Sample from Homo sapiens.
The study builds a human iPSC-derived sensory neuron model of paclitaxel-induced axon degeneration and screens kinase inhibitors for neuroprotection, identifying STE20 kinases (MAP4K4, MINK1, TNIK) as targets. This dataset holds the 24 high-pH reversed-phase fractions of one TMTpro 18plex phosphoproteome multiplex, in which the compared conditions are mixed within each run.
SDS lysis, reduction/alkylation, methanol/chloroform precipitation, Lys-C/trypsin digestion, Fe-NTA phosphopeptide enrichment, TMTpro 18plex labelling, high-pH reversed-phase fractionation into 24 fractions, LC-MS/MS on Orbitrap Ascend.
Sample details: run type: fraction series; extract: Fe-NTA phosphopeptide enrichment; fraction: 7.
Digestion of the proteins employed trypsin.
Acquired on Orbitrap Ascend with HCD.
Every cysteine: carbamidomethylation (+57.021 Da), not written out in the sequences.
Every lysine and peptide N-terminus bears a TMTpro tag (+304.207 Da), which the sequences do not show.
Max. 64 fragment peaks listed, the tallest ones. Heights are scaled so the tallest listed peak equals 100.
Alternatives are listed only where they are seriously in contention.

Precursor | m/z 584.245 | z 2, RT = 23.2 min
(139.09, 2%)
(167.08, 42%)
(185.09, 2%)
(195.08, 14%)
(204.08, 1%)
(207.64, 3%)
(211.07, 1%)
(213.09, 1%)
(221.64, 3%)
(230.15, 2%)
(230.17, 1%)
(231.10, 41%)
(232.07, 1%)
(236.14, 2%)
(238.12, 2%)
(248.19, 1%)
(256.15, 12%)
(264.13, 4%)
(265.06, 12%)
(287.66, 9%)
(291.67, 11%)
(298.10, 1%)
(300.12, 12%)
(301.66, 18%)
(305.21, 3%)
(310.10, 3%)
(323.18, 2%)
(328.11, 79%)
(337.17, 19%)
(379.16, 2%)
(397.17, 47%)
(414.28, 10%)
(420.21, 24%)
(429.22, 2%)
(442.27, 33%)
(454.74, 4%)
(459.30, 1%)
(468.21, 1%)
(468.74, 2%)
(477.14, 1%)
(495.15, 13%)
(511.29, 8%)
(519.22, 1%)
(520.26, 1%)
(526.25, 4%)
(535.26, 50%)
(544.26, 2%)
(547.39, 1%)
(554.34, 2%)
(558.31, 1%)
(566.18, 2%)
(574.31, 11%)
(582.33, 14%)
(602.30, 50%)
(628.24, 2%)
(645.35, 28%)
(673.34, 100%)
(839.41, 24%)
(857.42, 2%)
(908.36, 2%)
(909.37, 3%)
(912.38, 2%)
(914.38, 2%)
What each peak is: 231.10 is y2 +PD; 495.15 is y4 +PS(+79.97); 566.18 is y5 +A; 442.27 is b1 +H; 602.30 is b2 +C; 673.34 is b3 +A; 213.09 is y2-H2O; 300.12 is y3-H3PO4; 397.17 is y4-H3PO4; 477.14 is y4-H2O; 468.21 is y5-H3PO4; 628.24 is y6-H3PO4; 839.41 is b5-H3PO4; 420.21 is b5-H3PO4 2+; 468.74 is b6-H3PO4 2+; 414.28 is a1; 574.31 is a2; 645.35 is a3; 535.26 is parent-H3PO4 2+; 204.08 is int CA-CO; 232.07 is int CA; 265.06 is int PS(+79.97); 305.21 is intact tag
Call: HCAPS(+79.97)PD, near certain
Molecular formula: C39[13C]7H72N11[15N]2O18PS | Theoretical neutral mass: 1166.4752 Da | Share of listed intensity explained: 62% | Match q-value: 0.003 | Source protein: RNA-binding protein 15 (RBM15, Q96T37) | Residues: 666-672 | Protein's organism: Homo sapiens | Observed mass: 1166.475 Da